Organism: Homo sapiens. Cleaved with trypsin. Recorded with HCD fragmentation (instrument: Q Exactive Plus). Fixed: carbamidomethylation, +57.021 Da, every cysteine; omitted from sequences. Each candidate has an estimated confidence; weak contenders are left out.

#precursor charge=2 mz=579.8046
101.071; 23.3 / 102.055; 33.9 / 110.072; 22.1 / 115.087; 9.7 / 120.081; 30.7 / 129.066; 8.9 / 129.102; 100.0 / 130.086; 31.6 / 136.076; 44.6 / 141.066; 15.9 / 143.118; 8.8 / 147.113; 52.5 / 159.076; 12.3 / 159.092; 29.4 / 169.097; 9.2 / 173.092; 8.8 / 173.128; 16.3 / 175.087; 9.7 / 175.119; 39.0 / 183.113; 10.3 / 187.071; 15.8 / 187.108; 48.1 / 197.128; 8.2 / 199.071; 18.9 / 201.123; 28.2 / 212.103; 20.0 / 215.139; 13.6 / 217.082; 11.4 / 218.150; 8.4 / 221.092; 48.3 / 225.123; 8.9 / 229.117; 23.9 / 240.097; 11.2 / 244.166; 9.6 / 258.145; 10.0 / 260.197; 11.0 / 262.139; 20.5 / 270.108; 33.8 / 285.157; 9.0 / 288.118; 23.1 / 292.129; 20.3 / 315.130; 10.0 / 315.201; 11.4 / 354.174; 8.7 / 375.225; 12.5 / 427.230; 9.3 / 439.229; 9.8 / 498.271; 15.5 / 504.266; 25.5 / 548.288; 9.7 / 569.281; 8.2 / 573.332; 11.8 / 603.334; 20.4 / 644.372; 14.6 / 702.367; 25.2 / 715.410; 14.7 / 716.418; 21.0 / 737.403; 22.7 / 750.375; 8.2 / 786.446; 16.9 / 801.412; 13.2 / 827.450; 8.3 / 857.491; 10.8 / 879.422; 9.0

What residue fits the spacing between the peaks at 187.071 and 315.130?
For a gap of 128.059, the match is glutamine (Q), with residue mass 128.059.

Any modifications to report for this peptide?
No reportable modification.

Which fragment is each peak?
y1-H2O 129.102 | y1 147.113 | Imm-E 102.055 | y1-NH3 130.086 | y4 504.266 | Imm-Q 101.071 | y6 716.418 | y2 262.139 | y5 603.334 | b2 187.071 | y3 375.225 | a2 159.076 | b3 315.130 | y7-NH3 827.450

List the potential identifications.
  ADQQLVEIDK - 0.99